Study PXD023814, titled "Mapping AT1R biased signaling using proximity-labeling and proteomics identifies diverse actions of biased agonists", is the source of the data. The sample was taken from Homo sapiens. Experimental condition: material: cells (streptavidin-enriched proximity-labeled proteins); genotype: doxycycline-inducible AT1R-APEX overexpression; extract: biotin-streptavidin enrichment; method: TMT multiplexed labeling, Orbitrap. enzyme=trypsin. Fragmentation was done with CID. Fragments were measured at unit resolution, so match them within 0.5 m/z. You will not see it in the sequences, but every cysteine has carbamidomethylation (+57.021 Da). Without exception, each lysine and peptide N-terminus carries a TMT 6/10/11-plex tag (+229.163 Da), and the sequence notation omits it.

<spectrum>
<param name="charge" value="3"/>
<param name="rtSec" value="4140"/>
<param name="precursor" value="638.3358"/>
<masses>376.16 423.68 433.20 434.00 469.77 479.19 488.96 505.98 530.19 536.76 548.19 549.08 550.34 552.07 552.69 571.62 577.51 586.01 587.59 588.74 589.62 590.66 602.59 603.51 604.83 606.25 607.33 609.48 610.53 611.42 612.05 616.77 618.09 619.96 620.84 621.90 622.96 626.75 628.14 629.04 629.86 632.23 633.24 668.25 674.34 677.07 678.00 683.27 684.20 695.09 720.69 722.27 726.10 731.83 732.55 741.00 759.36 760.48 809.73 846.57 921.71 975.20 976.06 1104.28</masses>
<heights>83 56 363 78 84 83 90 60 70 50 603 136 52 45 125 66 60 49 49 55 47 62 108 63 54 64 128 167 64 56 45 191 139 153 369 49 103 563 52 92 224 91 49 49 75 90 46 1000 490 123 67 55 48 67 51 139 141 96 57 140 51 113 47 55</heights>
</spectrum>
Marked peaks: 376.16 y1, 423.68 b6++, 433.20 y2, 434.00 y2 iso1, 469.77 y6++, 479.19 b7-H2O++, 530.19 y3-H2O, 548.19 y3, 549.08 y3 iso1, 552.69 b8++, 632.23 parent-H2O+++, 683.27 b10++, 695.09 y4, 741.00 b11++, 759.36 b5, 846.57 b6
Proposed peptide: SLSELSEENFDGK
Match confidence: 0.99
Elemental formula: C77[13C]8H135N17[15N]2O30
Calculated monoisotopic mass: 1911.9831 Da
Mass error: +1.3 ppm
Protein match: Protein transport protein Sec16A (SEC16A, O15027)
Protein positions: 2037-2049
Species: Homo sapiens
Measured neutral mass: 1911.986 Da